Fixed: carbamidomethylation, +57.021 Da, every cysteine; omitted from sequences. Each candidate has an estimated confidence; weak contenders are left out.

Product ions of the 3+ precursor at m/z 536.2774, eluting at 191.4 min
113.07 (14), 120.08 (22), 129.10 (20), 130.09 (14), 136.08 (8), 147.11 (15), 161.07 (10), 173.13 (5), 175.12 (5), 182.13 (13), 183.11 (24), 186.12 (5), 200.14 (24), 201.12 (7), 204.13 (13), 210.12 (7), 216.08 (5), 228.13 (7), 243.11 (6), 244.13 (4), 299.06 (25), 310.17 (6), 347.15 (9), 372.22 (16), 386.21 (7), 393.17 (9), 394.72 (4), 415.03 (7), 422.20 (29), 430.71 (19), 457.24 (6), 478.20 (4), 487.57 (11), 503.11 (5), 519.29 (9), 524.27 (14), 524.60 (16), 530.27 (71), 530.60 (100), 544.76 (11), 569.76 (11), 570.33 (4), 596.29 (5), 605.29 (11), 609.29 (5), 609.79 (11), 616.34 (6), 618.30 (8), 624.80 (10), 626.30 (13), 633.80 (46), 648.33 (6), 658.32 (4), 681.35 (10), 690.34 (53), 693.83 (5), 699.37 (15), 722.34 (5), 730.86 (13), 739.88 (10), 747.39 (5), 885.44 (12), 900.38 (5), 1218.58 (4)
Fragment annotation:
147.11 → y1
204.13 → y2
372.22 → y4
519.29 → y5
648.33 → y6
747.39 → y7
900.38 → y8
605.29 → y11++
633.80 → y12++
690.34 → y13++
739.88 → y14++
228.13 → b2
129.10 → y1-H2O
130.09 → y1-NH3
186.12 → y2-H2O
596.29 → y11-H2O++
624.80 → y12-H2O++
681.35 → y13-H2O++
210.12 → b2-H2O
1218.58 → b11-NH3
200.14 → a2
530.27 → precursor-H2O+++
530.60 → precursor-NH3+++
120.08 → Imm-F
Suggested sequence: QVIGPVLDVEFPAGK with a potassium ion in place of a proton (+37.956 Da); the site is not settled
Reliability: high, 90%
Next best: none close

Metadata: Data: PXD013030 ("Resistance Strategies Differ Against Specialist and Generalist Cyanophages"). Recorded for this sample: organism: Synechococcus; treatment: cyanophage infection. Digestion protease: trypsin. MS instrument: Q Exactive | fragmentation: HCD.